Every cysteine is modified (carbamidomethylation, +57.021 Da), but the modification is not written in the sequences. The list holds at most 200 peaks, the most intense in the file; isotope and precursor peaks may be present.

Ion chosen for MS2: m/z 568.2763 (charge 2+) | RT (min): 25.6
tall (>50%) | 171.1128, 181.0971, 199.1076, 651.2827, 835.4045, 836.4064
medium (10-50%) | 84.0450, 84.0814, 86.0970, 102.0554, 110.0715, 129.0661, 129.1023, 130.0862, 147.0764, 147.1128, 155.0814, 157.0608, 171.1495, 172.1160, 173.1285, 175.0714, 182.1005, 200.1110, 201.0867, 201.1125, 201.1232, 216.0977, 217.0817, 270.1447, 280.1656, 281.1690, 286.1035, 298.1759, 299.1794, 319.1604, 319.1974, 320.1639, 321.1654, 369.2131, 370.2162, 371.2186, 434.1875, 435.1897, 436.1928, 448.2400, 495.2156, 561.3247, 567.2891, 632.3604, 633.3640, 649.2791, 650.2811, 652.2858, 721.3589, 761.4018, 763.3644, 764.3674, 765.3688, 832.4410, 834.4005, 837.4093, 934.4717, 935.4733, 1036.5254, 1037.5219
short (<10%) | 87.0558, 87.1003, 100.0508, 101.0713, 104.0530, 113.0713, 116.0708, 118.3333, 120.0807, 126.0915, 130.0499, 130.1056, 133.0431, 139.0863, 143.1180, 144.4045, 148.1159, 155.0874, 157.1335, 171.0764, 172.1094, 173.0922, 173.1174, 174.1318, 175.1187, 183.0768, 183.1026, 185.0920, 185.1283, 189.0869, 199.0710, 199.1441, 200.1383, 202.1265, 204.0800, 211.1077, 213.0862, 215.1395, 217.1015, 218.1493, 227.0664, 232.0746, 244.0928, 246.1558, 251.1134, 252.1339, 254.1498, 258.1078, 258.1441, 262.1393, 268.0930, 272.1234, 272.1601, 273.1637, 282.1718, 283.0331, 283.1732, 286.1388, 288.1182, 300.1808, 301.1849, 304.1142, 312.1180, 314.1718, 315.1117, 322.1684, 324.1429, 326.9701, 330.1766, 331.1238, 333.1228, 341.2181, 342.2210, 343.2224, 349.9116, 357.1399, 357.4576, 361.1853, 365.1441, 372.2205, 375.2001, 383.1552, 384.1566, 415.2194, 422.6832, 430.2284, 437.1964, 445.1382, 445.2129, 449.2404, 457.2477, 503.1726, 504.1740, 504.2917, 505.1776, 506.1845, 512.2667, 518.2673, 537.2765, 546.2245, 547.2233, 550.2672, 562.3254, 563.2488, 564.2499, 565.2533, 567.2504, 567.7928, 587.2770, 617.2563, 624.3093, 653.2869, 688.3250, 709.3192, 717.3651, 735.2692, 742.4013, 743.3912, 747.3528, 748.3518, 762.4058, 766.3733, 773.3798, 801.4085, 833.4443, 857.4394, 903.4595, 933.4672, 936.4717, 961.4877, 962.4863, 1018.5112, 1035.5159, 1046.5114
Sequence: SSEAEAIETAK (very high, 99%)
Theoretical neutral mass: 1134.5404 Da
Backbone bonds with an ion: 9 of 10
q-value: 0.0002
Source protein: Ubiquitin conjugating enzyme E2 N like (gene/pseudogene) (UBE2N, A0A671XIG3)
Position in protein: 131-141
Residues whose order the peaks leave open: none
Peak identities: 102.0554 immonium E, 129.1023 y1-H2O, 86.0970 immonium L/I, 147.1128 y1, 632.3604 y6, 448.2400 y4, 84.0814 immonium K-NH3, 157.0608 b2-H2O, 175.0714 b2, 832.4410 y8, 147.0764 a2, 286.1035 b3-H2O, 319.1974 y3, 84.0450 immonium E-H2O, 761.4018 y7, 561.3247 y5, 130.0862 y1-NH3, 201.1232 y2-NH3, 633.3640 y6 iso1, 430.2284 y4-H2O, 304.1142 b3, 272.1601 y5-H2O(2+), 272.1234 AEA internal, 130.1056 y1-H2O iso1, 762.4058 y7 iso1, 449.2404 y4 iso1, 562.3254 y5 iso1, 961.4877 y9, 833.4443 y8 iso1, 148.1159 y1 iso1, 87.1003 immonium L/I iso1, 288.1182 SEA internal, 962.4863 y9 iso1, 357.1399 b4-H2O, 218.1493 y2, 301.1849 y3-H2O, 200.1383 y2-H2O, 314.1718 EAI internal, 415.2194 AIET internal, 743.3912 y7-H2O

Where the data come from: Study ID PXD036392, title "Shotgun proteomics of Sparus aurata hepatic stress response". Derived from Sparus aurata. The sample: material: liver; trial: net handling; time: 45 days. Proteins were digested with trypsin. Spectra from Q Exactive.